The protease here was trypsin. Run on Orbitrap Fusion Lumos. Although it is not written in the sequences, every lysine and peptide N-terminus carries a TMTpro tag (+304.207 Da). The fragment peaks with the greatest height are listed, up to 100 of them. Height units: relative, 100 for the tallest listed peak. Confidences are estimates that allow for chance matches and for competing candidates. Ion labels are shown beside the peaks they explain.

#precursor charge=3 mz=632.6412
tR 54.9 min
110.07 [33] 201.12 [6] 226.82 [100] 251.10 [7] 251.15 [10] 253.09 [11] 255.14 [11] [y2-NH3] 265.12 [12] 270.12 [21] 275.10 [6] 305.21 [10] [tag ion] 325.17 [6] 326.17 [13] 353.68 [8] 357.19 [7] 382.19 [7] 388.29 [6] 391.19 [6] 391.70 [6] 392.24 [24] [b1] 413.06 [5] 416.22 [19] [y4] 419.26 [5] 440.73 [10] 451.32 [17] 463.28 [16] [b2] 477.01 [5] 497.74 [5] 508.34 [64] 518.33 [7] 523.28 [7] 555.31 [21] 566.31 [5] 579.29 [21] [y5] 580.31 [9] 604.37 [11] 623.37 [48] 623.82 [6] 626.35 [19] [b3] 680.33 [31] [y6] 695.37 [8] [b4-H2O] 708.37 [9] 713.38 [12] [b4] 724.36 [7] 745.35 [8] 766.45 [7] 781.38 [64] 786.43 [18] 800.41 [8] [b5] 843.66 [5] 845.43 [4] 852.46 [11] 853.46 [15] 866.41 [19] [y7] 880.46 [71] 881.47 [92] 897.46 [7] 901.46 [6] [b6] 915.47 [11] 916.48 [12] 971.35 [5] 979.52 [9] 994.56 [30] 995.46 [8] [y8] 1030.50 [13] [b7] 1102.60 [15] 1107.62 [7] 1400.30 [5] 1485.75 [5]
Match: SAYSSTEWTYGSPR, firm, 99%
Calculated mass: 1894.9022 Da
Explained intensity: 20%
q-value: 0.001
Neutral mass: 1894.902 Da